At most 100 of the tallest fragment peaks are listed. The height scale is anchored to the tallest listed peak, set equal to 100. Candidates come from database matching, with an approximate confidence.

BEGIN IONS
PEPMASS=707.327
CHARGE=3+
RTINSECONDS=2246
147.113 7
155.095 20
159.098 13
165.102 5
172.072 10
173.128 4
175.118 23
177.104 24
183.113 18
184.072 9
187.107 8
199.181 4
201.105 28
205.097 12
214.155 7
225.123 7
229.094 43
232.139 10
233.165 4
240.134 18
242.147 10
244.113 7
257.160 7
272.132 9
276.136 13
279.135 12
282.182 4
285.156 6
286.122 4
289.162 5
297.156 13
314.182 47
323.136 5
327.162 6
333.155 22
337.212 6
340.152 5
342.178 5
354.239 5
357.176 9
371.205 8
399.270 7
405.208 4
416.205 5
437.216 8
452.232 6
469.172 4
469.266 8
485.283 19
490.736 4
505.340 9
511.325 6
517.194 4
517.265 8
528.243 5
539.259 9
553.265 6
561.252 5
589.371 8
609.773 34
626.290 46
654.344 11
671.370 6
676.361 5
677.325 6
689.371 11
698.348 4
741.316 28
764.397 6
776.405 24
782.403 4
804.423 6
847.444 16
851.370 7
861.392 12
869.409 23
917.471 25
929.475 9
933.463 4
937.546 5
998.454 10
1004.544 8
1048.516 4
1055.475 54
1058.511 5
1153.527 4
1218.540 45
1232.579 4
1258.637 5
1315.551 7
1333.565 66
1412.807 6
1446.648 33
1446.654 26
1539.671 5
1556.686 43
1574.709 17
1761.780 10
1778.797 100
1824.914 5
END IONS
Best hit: GGGGIGFQLDYGEKDSSYNR [99%]
Intensity explained: 57%
Bond coverage: 16 of 19
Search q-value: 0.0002
Neutral mass: 2118.959 Da
Fragment matches:
| m/z | ion |
|---|---|
| 172.07 | b3 |
| 175.12 | y1 |
| 177.10 | internal GF-CO |
| 205.10 | internal GF |
| 229.09 | b4 |
| 272.13 | y2-NH3 |
| 276.14 | internal FQ |
| 285.16 | internal GGGI |
| 289.16 | y2 |
| 314.18 | a5 |
| 333.16 | internal GFQ |
| 342.18 | b5 |
| 357.18 | internal QLD |
| 528.24 | y9(2+) |
| 539.26 | y4 |
| 609.77 | y10(2+) |
| 626.29 | y5 |
| 741.32 | y6 |
| 861.39 | y14(2+) |
| 869.41 | y7 |
| 998.45 | y8 |
| 1055.48 | y9 |
| 1218.54 | y10 |
| 1315.55 | y11-H2O |
| 1333.57 | y11 |
| 1446.65 | y12 |
| 1556.69 | y13-H2O |
| 1574.71 | y13 |
| 1761.78 | y15-NH3 |
| 1778.80 | y15 |

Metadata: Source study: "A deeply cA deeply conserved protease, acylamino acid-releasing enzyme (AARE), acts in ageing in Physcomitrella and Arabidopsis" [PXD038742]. Experimental condition: organism: Physcomitrella patens. The peptides come from proteins digested with trypsin. Spectrometer: Q Exactive.